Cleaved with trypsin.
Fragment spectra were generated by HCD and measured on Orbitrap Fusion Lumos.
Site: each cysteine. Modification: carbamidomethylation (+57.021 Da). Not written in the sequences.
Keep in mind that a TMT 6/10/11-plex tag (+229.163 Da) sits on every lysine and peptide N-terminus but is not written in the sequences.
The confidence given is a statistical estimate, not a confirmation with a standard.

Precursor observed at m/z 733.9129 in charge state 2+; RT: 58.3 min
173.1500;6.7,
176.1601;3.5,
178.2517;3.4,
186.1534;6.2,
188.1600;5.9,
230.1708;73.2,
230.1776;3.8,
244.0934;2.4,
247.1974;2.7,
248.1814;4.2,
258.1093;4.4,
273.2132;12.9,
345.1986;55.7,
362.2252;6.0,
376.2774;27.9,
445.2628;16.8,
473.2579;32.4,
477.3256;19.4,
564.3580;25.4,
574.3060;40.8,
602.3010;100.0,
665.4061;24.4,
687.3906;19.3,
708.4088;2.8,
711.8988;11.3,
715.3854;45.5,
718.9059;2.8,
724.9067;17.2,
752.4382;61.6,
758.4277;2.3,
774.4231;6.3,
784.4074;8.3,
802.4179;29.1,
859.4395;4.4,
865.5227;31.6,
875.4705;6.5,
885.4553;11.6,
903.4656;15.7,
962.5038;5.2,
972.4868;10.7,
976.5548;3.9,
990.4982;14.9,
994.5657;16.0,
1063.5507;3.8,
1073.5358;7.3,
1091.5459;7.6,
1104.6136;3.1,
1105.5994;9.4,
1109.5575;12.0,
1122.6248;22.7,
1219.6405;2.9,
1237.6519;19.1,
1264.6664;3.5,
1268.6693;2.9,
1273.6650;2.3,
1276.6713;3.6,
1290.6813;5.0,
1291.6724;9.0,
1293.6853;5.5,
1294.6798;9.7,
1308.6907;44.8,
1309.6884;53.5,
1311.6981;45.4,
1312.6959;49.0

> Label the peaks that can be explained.
230.17	cleaved tag
258.11	int QE
345.20	b_1
376.28	y_1
445.26	a_2
473.26	b_2
477.33	y_2
564.36	y_3
574.31	a_3
602.30	b_3
665.41	y_4
687.39	a_4
715.39	b_4
724.91	precursor-H2O^2
752.44	y_5
774.42	a_5
784.41	b_5-H2O
802.42	b_5
865.52	y_6
875.47	a_6
885.46	b_6-H2O
903.47	b_6
962.50	a_7
972.49	b_7-H2O
976.55	y_7-H2O
990.50	b_7
994.57	y_7
1063.55	a_8
1073.54	b_8-H2O
1091.55	b_8
1104.61	y_8-H2O
1105.60	y_8-NH3
1122.62	y_8

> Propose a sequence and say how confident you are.
1) DQEISTSTK	very high

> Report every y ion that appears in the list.
y1, y2, y3, y4, y5, y6, y7 and y8.

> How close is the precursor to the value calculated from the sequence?
+5.6 ppm, based on a calculated m/z of 733.9088.

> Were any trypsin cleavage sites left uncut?
Missed cleavages: none.

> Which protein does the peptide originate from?
Inner-membrane translocator (Dhaf_2257, B8FSS7), residues 398 to 406.